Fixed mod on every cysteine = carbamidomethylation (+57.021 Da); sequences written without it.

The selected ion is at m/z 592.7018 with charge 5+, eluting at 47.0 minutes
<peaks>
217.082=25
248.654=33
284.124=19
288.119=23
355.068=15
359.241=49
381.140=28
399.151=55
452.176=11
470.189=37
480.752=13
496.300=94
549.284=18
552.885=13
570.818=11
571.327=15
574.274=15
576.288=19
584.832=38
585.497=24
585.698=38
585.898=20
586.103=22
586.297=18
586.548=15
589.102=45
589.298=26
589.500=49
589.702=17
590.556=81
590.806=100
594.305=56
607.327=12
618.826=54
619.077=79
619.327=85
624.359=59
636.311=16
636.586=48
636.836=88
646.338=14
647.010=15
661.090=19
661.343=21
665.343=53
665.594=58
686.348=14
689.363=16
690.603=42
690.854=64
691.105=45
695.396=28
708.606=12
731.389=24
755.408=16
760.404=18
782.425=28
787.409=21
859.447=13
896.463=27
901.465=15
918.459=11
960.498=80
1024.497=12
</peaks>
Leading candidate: EATDAIGHLDRQQREDITQSAQHALR
Confidence: fairly high
Competing matches: -
Mods: none
Matched intensity: 34%
Protein: Interleukin enhancer-binding factor 3 (ILF3, Q12906)
Matched peaks:
<peaks>
217.082=25 "?"
248.654=33 "y4++"
284.124=19 "b3-H2O"
288.119=23 "internal ATD"
355.068=15 "?"
359.241=49 "y3"
381.140=28 "?"
399.151=55 "b4-H2O"
452.176=11 "?"
470.189=37 "b5-H2O"
480.752=13 "?"
496.300=94 "y4"
549.284=18 "?"
552.885=13 "?"
570.818=11 "?"
571.327=15 "?"
574.274=15 "?"
576.288=19 "?"
584.832=38 "?"
585.497=24 "?"
585.698=38 "?"
585.898=20 "?"
586.103=22 "?"
586.297=18 "?"
586.548=15 "?"
589.102=45 "p-H2O^5"
589.298=26 "p-NH3^5"
589.500=49 "p-NH3^5 isotope"
589.702=17 "p-NH3^5 2nd isotope"
590.556=81 "?"
590.806=100 "?"
594.305=56 "y15+++"
607.327=12 "y5-NH3"
618.826=54 "?"
619.077=79 "?"
619.327=85 "?"
624.359=59 "y5"
636.311=16 "?"
636.586=48 "?"
636.836=88 "?"
646.338=14 "y16+++"
647.010=15 "?"
661.090=19 "?"
661.343=21 "?"
665.343=53 "?"
665.594=58 "?"
686.348=14 "?"
689.363=16 "?"
690.603=42 "?"
690.854=64 "?"
691.105=45 "?"
695.396=28 "y6"
708.606=12 "?"
731.389=24 "?"
755.408=16 "?"
760.404=18 "?"
782.425=28 "y7"
787.409=21 "?"
859.447=13 "?"
896.463=27 "?"
901.465=15 "?"
918.459=11 "?"
960.498=80 "y16-NH3++"
1024.497=12 "?"
</peaks>

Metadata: Sampled organism(s): Homo sapiens. Sample conditions: strain: U2OS; treatment: hydroxyurea; time: 2 h; extract: His10-SUMO-2 conjugate purification (denaturing). The proteins underwent trypsin digestion. How were the ions fragmented? By HCD.